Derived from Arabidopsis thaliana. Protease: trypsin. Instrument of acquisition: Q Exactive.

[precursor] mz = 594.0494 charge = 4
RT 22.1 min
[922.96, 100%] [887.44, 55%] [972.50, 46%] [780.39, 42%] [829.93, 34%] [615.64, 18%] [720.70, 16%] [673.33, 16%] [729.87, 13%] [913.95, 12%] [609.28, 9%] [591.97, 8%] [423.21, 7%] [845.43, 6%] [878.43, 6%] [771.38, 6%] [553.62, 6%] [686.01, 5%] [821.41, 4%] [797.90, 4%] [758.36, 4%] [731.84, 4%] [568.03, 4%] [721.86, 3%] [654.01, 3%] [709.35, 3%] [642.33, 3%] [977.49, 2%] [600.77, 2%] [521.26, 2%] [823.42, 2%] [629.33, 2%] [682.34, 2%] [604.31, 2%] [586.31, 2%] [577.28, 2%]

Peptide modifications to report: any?
No, none.

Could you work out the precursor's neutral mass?
Take the m/z, subtract 1.00728, multiply what remains by 4, and you get 2372.168 Da.

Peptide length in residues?
The peptide is 20 residues long.

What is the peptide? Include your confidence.
NVSEVADVTLKQEDEQQERR
Confidence in the match: 0.99
Alternatives: none

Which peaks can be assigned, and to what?
845.43 -> y6, 423.21 -> y6 2+, 609.28 -> y9 2+, 673.33 -> y10 2+, 729.87 -> y11 2+, 780.39 -> y12 2+, 829.93 -> y13 2+, 553.62 -> y13 3+, 887.44 -> y14 2+, 591.97 -> y14 3+, 922.96 -> y15 2+, 615.64 -> y15 3+, 972.50 -> y16 2+, 720.70 -> y18 3+, 600.77 -> y9-NH3 2+, 771.38 -> y12-H2O 2+, 821.41 -> y13-NH3 2+, 878.43 -> y14-H2O 2+, 913.95 -> y15-H2O 2+

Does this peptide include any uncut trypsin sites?
Yes: after K11 and R19 (2 in all).

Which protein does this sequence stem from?
Fumarate hydratase 2 (FUM2, Q9FI53), residues 14 to 33 (shared; other genes: 3).

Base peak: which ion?
The peak at m/z 922.96 is assigned to y15 2+, which represents the last 15 residues (ADVTLKQEDEQQERR), charge 2+.